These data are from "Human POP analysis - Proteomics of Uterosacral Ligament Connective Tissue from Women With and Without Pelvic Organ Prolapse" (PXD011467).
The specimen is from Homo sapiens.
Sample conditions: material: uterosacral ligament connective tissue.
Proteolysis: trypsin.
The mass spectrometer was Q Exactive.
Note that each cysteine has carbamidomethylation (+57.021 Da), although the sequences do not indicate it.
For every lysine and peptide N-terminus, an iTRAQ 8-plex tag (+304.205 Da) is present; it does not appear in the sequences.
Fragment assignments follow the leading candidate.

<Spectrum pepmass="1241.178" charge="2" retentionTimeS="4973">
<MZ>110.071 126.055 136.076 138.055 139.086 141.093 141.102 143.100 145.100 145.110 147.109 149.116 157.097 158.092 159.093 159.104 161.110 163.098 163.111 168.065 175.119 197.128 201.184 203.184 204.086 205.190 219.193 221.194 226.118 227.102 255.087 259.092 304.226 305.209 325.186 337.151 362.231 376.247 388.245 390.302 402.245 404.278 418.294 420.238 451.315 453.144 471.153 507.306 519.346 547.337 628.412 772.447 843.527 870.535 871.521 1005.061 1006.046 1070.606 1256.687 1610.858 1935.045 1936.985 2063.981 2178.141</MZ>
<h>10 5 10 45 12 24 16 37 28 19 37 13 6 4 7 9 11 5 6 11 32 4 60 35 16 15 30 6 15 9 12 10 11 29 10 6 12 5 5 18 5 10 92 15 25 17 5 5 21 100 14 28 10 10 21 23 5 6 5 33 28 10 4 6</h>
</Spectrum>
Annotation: 175.12 -> y1, 402.25 -> y3, 628.41 -> y5, 870.54 -> y7, 1070.61 -> y9, 1256.69 -> y10, 1610.86 -> y13, 1935.05 -> y16, 418.29 -> b1, 547.34 -> b2, 772.45 -> b4, 871.52 -> b5, 158.09 -> y1-NH3, 390.30 -> a1, 519.35 -> a2, 843.53 -> a5, 325.19 -> PQV internal, 159.09 -> imm(W), 305.21 -> cleaved tag
Peptide: LEPQVPEQWAELELIVQR (99%)
Modifications: only the fixed ones
Formula: C106[13C]7H181N28[15N]O33
Calculated monoisotopic mass: 2480.3582 Da
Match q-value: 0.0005
Source protein: Laminin subunit beta-2 (LAMB2, P55268)
Residues: 627-644
Organism: Homo sapiens
Precursor neutral mass: 2480.341 Da